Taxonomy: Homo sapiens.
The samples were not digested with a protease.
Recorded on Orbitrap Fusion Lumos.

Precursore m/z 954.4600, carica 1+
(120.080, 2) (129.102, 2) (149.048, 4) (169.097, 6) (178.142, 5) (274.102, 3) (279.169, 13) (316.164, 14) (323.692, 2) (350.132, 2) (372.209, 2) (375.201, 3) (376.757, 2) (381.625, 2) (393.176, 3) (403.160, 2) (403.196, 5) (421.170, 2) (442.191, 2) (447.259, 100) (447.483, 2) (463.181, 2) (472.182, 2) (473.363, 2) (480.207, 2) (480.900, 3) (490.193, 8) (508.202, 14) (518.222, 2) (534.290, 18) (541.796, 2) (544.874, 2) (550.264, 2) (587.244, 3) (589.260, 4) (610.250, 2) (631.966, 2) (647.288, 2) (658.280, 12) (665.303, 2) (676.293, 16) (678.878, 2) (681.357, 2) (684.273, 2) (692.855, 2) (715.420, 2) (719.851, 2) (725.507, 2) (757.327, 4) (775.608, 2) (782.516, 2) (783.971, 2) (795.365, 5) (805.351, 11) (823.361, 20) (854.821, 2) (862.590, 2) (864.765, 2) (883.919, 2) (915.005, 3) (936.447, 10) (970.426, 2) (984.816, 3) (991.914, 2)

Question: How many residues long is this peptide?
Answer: A total of 9 residues.

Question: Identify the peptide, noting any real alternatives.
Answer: SADFSPAFL (99%)

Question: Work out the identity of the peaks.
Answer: y2 = 279.169; y4 = 447.259; y5 = 534.290; y6 = 681.357; b3 = 274.102; b4 = 421.170; b5 = 508.202; b7 = 676.293; b8 = 823.361; b4-H2O = 403.160; b5-H2O = 490.193; b6-H2O = 587.244; b7-H2O = 658.280; b8-H2O = 805.351; a4 = 393.176; a5 = 480.207; a8 = 795.365; parent-H2O = 936.447; internal PA = 169.097; internal PAF = 316.164; internal DFS = 350.132; internal FSPA = 403.196; imm(F) = 120.080

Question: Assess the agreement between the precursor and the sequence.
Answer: Taking 954.4567 as the calculated m/z, the error equals +3.4 ppm.